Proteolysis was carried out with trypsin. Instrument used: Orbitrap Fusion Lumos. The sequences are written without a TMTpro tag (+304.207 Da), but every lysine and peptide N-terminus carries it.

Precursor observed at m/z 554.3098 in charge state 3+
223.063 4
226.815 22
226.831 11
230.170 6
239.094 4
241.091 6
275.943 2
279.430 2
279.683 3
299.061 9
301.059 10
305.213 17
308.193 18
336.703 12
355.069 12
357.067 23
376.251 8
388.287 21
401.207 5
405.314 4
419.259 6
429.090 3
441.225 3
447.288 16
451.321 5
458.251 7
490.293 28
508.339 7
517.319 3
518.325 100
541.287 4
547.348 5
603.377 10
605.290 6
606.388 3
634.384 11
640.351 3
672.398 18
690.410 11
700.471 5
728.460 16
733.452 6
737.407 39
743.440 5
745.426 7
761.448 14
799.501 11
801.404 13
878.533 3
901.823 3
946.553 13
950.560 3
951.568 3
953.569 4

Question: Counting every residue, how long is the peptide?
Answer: Length: 12 residues.

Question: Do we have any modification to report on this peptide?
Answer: Yes, oxidation on M9.

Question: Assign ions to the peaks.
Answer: y3 +PWR (458.251) | y4 +M(ox) (605.290) | y6 +PV (801.404) | y6^2 (401.207) | b1 +N (419.259) | b2 +A (490.293) | b3 +I (603.377) | b4 +S (690.410) | b5 +A (761.448) | y3-17 (441.225) | y4-64 (541.287) | y6-64 (737.407) | b4-18 (672.398) | b5-18 (743.440) | a5 (733.452) | cleaved tag (305.213)

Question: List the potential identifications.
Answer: NAISAVPVM(ox)PWR
ID confidence: 99%

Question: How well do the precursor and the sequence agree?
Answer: Taking 554.3103 as the calculated m/z, the error equals -0.9 ppm.

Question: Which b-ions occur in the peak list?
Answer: b1, b2, b3, b4 and b5.

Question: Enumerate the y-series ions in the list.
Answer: y3, y4 and y6.